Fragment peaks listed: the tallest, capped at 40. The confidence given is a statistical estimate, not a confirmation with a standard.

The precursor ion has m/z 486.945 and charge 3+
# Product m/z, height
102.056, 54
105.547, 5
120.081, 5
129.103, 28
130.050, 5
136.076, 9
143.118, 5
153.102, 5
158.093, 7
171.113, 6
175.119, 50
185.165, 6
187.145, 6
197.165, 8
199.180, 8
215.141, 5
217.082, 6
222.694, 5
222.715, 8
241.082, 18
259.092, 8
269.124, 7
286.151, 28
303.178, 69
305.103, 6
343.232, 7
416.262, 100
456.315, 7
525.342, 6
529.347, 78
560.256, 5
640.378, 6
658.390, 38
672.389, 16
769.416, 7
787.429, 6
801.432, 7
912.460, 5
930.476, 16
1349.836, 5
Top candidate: KITLSEEELIQR
How sure: confident, 99%
Modifications: none
Observed mass: 1457.813 Da
Interpreted peaks:
mz,ion
175.12,y1
303.18,y2
416.26,y3
529.35,y4
658.39,y5
787.43,y6
343.23,b3
456.32,b4
672.39,b6
801.43,b7
930.48,b8
158.09,y1-17
286.15,y2-17
640.38,y5-18
769.42,y6-18
525.34,b5-18
912.46,b8-18
187.15,int IT-28
215.14,int IT
217.08,int SE
241.08,int EE-18
259.09,int EE
102.06,imm E

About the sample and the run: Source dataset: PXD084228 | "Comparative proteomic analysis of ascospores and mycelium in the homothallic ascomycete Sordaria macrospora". Organism of origin: Sordaria macrospora. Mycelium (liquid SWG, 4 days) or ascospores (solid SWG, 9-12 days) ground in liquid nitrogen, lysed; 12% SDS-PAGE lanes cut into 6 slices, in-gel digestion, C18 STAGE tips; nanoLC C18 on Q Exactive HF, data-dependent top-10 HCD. Sample details: genotype: wild type; medium: SWG medium. Peptides were generated by digestion with trypsin. The measurements used Q Exactive HF as the mass spectrometer and HCD for fragmentation.